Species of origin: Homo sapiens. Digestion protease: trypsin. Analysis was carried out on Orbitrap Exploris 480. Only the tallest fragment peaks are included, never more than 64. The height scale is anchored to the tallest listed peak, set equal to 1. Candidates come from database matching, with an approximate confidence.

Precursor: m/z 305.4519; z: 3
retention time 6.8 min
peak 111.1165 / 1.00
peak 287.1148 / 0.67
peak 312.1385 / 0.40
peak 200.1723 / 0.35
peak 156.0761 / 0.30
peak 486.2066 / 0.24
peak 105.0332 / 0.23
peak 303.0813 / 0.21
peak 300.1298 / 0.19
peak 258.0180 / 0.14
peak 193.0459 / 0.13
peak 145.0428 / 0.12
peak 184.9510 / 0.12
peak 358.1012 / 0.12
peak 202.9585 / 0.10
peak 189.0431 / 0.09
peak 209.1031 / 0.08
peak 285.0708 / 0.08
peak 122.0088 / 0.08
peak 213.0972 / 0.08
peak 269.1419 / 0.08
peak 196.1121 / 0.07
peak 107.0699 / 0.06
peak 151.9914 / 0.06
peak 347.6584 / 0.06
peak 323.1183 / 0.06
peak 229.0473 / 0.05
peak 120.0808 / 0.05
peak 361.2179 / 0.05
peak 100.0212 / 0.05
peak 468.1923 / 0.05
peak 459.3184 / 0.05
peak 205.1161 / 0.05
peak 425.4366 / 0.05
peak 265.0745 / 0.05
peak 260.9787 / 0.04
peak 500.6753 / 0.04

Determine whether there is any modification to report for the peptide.
Yes: methylthio (MMTS) blocking on C2.

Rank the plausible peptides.
* AC[Methylthio]AHWSGH (99%)

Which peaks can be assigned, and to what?
312.1385 [y5++], 156.0761 [y1+], 486.2066 [y4+], 300.1298 [y3+], 193.0459 [a2+], 358.1012 [internal C[Methylthio]AH], 213.0972 [y2+], 347.6584 [y6++], 468.1923 [y4-H2O+]

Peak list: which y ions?
y1, y2, y3, y4, y5 and y6.

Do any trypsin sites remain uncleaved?
There are none.

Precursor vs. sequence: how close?
We calculate m/z 305.4514, so the error is +1.7 ppm.

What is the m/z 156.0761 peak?
Identity of m/z 156.0761: y1+ - the last residue (H), charge 1+.